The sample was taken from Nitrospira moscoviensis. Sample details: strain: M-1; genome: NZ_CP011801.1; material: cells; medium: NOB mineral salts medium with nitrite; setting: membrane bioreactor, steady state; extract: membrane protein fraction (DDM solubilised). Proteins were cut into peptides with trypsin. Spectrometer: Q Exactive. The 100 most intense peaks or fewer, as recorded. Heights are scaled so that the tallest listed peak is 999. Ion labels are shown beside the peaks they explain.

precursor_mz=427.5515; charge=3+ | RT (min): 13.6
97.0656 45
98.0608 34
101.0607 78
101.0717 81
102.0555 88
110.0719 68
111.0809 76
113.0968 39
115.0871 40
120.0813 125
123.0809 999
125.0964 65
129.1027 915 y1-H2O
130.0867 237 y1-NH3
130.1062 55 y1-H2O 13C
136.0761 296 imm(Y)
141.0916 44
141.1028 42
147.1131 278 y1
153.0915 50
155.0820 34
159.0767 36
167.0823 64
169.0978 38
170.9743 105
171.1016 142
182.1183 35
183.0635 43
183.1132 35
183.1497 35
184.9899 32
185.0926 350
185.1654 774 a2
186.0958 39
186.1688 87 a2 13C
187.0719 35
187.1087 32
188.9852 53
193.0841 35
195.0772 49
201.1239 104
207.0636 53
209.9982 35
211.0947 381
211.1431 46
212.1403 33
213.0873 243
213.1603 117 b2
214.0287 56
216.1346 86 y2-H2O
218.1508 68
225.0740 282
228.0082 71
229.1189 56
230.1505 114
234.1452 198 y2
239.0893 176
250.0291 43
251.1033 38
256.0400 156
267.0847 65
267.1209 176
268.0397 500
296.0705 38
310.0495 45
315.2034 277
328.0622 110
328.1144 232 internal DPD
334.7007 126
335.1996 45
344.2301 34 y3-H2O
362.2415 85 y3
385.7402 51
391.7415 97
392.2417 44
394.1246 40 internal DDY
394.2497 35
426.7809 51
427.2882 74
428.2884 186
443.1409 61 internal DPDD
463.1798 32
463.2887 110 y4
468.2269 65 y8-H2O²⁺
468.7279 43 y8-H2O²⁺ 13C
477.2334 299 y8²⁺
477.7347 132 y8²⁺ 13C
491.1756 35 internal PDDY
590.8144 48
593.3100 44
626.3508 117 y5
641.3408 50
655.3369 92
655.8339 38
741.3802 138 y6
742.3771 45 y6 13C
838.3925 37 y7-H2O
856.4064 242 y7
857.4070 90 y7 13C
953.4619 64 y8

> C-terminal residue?
K, lysine.

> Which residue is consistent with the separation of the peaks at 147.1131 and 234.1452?
The gap is 87.0321, which matches serine (S), residue mass 87.0320.

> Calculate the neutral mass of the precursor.
1279.633 Da, from (m/z − 1.00728) × 3.

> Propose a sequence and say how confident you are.
* VIDPDDYTKSK, high